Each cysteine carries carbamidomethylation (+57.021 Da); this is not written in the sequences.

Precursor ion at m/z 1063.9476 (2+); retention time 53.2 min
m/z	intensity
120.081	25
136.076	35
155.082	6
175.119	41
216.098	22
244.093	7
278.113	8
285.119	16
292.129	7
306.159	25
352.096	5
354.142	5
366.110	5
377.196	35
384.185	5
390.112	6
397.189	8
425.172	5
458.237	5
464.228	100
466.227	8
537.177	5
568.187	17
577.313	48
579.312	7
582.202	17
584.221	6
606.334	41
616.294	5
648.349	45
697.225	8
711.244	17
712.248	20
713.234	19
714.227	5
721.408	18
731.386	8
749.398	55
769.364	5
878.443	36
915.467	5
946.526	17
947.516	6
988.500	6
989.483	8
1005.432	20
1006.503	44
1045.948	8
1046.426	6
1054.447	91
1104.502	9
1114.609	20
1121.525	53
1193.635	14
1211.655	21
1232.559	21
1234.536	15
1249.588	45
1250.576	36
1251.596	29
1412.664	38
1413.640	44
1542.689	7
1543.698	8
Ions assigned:
mz,ion
175.119,y1 +R
306.159,y2 +M
377.196,y3 +A
464.228,y4 +S
577.313,y5 +L
648.349,y6 +A
749.398,y7 +T
878.443,y8 +E
1006.503,y9 +Q
1121.525,y10 +D
1249.588,y11 +Q
278.113,b3 +GYG
731.386,y7-H2O
1104.502,y10-NH3
1232.559,y11-NH3
616.294,y11-H2O^2
1054.447,precursor-H2O^2
216.098,internal QD-CO
244.093,internal QD
292.129,internal YQ
120.081,immonium F
136.076,immonium Y
Likeliest peptide: GYGFCEYQDQETALSAMR picked at isotope +1, 55%; else GYGFCEYQ(deam)DQETALSAMR, 35%
Either deamidation, or the instrument picked a heavier isotope.

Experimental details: Biological source: Homo sapiens. The sample was digested using trypsin. Fragmented using HCD.